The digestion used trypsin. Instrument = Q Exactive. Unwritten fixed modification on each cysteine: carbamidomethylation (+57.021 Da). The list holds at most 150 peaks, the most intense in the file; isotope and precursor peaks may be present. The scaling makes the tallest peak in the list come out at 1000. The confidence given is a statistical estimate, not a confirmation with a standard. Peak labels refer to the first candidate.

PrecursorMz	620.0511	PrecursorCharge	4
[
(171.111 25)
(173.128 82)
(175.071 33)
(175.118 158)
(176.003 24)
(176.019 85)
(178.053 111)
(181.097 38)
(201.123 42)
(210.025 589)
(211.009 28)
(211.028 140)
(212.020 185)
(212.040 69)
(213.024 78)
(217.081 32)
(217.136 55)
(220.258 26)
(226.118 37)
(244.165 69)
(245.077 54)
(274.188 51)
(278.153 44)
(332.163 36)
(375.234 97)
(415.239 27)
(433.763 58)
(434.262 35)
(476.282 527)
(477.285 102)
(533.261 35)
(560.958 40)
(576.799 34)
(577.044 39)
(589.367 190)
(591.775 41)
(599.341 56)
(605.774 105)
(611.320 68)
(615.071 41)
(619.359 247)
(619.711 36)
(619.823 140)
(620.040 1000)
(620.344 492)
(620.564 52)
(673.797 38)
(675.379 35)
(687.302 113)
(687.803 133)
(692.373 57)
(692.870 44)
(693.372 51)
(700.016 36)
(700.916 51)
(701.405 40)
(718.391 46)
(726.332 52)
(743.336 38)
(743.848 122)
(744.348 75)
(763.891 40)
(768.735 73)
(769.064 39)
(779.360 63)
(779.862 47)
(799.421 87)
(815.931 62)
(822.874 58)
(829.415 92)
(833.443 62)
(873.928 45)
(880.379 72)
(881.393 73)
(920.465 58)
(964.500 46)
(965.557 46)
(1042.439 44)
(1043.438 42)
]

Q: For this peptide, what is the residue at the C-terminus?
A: Arginine, symbol R.

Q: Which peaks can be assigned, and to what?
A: 175.12 [y1], 274.19 [y2], 375.23 [y3], 476.28 [y4], 589.37 [y5], 833.44 [y7], 920.47 [y8], 533.26 [b4], 1042.44 [b8], 605.77 [b10²⁺], 687.30 [b11²⁺], 743.85 [b12²⁺], 779.36 [b13²⁺], 822.87 [b14²⁺], 880.38 [b15²⁺], 217.14 [a2], 477.29 [y4 isotope], 687.80 [b11²⁺ isotope], 744.35 [b12²⁺ isotope], 779.86 [b13²⁺ isotope], 1043.44 [b8 isotope]

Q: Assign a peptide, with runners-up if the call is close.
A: MLKCNEEHPAYLASDEITTVR
How sure: 0.99

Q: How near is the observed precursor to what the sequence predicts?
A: Calculation gives m/z 620.0504, hence an error of +1.1 ppm.

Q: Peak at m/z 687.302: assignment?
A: The identity of the m/z 687.302 peak is b11²⁺: the first 11 residues (MLKCNEEHPAY), charge 2+.

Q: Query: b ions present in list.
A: b4, b8, b10, b11, b12, b13, b14 and b15.